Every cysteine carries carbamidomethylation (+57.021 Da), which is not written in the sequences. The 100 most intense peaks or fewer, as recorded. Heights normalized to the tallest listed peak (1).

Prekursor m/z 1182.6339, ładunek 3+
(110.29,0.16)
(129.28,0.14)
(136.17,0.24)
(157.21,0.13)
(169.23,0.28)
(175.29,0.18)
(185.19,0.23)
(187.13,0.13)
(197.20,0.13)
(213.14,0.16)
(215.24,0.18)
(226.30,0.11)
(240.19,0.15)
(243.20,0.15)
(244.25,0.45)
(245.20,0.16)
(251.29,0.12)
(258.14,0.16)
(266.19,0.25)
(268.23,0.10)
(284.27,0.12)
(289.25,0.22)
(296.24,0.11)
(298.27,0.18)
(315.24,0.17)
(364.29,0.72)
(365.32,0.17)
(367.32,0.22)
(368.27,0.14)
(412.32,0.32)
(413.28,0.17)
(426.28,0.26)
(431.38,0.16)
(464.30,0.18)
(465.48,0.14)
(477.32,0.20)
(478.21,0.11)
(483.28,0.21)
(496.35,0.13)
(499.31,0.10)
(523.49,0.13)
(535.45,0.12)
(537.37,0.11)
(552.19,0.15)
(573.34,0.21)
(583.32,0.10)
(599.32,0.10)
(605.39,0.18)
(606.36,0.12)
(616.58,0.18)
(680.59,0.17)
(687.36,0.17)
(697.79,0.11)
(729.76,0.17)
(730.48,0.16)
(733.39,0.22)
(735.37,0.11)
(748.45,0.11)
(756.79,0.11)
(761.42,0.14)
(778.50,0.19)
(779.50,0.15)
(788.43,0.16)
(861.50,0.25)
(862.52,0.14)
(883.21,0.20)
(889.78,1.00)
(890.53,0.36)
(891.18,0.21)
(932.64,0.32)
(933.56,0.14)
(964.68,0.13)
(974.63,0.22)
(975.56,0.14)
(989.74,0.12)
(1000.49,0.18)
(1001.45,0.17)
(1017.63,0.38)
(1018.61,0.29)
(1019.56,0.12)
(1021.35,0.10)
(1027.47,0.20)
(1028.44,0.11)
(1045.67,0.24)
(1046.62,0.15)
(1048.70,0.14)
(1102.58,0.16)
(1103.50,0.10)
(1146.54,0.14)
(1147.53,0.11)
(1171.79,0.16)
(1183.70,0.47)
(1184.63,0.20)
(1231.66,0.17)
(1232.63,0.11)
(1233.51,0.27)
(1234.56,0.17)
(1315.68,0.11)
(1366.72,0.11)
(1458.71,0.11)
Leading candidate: KRPEQPALATFAM[Oxidation]PDVPPAPTPAEPAAPVVAPAPK
Assignment confidence: 0.90
PTMs: oxidation on M13
Share of listed intensity explained: 23%
Protein's organism: Escherichia coli
Observed mass: 3544.880 Da
Order taken from the database: K1-A9, T10-V16, P17-A23, P25-A27, P28-V30, P34-K35
Matched peaks:
244.25  y2
315.24  y3
412.32  y4
483.28  y5
778.50  y8
1017.63  y11
1146.54  y12
889.78  y19^2
496.35  b9^2
268.23  b2-NH3
364.29  b3-H2O
365.32  b3-H2O iso1
1018.61  y11 iso1
1147.53  y12 iso1

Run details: Derived from Escherichia coli. Sample conditions: material: cell pellet; medium: Mueller-Hinton II broth; time: overnight culture. Enzymatic digestion was performed using trypsin. Recorded with HCD fragmentation (instrument: Orbitrap Fusion Lumos). Fragments were measured at unit resolution, so match them within 0.5 m/z.